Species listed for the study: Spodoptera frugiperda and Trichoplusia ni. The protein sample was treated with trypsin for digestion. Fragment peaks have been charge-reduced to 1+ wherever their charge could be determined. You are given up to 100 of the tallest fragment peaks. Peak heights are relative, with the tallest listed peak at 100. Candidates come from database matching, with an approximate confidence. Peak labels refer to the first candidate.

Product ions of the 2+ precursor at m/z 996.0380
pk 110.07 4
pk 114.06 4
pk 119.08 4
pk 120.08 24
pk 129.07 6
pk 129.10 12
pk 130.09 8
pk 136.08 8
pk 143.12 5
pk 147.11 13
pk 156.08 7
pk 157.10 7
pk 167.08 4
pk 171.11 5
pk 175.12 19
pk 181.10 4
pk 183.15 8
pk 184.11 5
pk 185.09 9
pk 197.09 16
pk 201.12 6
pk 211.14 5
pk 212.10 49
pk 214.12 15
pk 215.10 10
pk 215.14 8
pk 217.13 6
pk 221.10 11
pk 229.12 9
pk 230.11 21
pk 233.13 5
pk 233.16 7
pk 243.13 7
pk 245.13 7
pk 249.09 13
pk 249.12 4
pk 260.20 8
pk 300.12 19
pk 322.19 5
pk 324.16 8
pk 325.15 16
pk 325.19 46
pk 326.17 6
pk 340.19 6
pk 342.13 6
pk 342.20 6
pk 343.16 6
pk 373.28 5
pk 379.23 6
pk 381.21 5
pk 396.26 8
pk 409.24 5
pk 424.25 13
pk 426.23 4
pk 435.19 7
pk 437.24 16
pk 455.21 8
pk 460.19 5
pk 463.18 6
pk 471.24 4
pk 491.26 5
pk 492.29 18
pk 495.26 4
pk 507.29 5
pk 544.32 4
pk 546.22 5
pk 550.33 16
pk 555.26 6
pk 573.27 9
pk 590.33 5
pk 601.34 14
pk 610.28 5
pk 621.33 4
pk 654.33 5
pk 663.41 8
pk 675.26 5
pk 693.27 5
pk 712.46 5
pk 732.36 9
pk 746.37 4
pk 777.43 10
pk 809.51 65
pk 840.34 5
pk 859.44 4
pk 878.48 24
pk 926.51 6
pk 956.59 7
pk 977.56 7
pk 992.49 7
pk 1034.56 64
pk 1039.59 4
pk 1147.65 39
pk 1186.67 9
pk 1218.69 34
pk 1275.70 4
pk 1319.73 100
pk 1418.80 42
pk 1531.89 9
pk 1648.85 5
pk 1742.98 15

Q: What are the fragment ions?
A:
ion	m/z
imm. F	120.08
internal GV-CO	129.10
internal LG-CO	143.12
internal GV	157.10
internal LG	171.11
y1	175.12
internal PN-CO	184.11
b2-CH4SO	185.09
internal VT	201.12
internal PN	212.10
a2	221.10
internal VE	229.12
b2	249.09
y2	322.19
internal PNL	325.19
internal GVEG	343.16
internal PNLV	424.25
internal TPNL	426.23
b4	460.19
y4	492.29
b5-H2O	555.26
b5	573.27
y5	621.33
b6-H2O	654.33
y7	777.43
y8	878.48
y10	1034.56
y11	1147.65
y12	1218.69
y13	1319.73
y14	1418.80
y15	1531.89
y17	1742.98

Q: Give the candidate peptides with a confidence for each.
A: M(ox)TPNLVTALGVTGVEGIFR, probability 99%

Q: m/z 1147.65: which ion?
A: m/z: 1147.65 | Ion: y11 | Description: the last 11 residues (LGVTGVEGIFR), charge 1+

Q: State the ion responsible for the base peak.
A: The signal at m/z 1319.73 is annotated y13: the last 13 residues (TALGVTGVEGIFR), charge 1+.